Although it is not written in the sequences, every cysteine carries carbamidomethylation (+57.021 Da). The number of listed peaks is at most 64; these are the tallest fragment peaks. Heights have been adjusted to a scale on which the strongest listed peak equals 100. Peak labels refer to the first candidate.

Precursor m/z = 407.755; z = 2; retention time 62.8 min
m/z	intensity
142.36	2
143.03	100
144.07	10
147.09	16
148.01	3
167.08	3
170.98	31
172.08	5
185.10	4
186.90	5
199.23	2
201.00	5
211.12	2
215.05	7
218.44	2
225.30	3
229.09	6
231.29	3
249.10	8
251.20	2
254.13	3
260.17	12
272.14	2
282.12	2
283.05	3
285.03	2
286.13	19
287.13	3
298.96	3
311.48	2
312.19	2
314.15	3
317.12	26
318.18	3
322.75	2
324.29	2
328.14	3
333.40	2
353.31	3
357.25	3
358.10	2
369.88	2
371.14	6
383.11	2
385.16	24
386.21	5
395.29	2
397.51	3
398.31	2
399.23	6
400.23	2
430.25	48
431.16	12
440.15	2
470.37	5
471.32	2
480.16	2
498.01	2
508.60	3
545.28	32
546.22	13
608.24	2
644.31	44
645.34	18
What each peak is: 143.03 is a2 | 147.09 is y1 | 170.98 is b2 | 260.17 is y2 | 317.12 is y3 | 385.16 is b4 | 386.21 is b4+i | 430.25 is y4 | 431.16 is y4+i | 545.28 is y5 | 546.22 is y5+i | 644.31 is y6 | 645.34 is y6+i
ID: GLVDIGIK 99%
Mods: none
Explained intensity: 68%
Bond coverage: 6 of 7
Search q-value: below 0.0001
Source protein: DUF2974 domain-containing protein (HMPREF0389_01465, D6GTM7)
Location: 348-355

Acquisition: The sample analysed here came from Filifactor alocis. Sample conditions: material: cells; medium: fastidious anaerobe agar; time: 3 days; extract: tryptic digest (PreOmics iST). The proteins had been digested by trypsin. Spectra were recorded on Orbitrap Fusion using HCD fragmentation. MS2 resolution: low (0.5 m/z tolerance).